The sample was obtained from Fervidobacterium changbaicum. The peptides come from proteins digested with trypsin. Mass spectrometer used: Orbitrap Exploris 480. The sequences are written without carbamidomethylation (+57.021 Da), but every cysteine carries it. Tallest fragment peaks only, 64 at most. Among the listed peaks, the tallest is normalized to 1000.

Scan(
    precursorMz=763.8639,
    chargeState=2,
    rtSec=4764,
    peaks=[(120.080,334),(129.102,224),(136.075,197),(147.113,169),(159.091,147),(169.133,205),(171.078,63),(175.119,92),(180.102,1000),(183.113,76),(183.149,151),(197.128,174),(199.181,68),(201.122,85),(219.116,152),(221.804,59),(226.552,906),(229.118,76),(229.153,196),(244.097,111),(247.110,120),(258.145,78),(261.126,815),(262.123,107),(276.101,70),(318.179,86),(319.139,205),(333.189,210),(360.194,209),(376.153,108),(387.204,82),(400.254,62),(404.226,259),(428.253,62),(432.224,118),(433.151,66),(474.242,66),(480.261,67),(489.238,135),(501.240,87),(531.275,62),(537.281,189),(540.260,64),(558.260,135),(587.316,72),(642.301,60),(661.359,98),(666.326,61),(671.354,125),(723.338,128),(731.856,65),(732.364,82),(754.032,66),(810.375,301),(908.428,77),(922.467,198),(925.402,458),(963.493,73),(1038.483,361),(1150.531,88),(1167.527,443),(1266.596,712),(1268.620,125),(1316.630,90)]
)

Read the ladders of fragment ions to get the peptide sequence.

The neutral mass of the precursor (m/z 763.8639, 2+) is 1525.713 Da.

y ladder (C-terminus first), start = water + proton (19.018):
y1 147.113: +128.095 = K
y2 333.189: +186.076 = W
y3 480.261: +147.072 = F
y4 537.281: +57.020 = G
y5 666.326: +129.045 = E
y6 723.338: +57.012 = G
y7 810.375: +87.037 = S
y8 925.402: +115.027 = D
y9 1038.483: +113.081 = L/I
y10 1167.527: +129.044 = E
y11 1266.596: +99.069 = V
Last y -> MH+ (whole peptide): 260.12 = possibly L/I + M(+15.99), or P + Y (order not shown)

b series read N-terminus first; origin at a proton (1.007):
b2 261.126: +260.119 = possibly L/I + M(+15.99), or P + Y (order not shown)
b3 360.194: +99.068 = V
b4 489.238: +129.044 = E

Reading, N- to C-terminus: (260.119 Da)VELDSGEGFWK (unresolved stretches are given as masses). L stands for leucine or isoleucine, which have the same mass.

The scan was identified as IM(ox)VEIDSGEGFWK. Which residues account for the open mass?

260.119: IM(ox), 260.119 by calculation
Total: 1525.712 Da calculated, 1525.713 Da from the precursor.

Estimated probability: 99%
Explained peaks: immonium F 120.08, y1-H2O 129.10, y1 147.11, immonium W 159.09, b2-CH4SO 197.13, internal VE-CO 201.12, internal M(ox)V-CO 219.12, internal VE 229.12, internal M(ox)V 247.11, b2 261.13, y2 333.19, b3 360.19, internal M(ox)VE 376.15, y3 480.26, b4 489.24, y4 537.28, y5 666.33, y6 723.34, y7 810.38, y8 925.40, y9 1038.48, y10 1167.53, y11 1266.60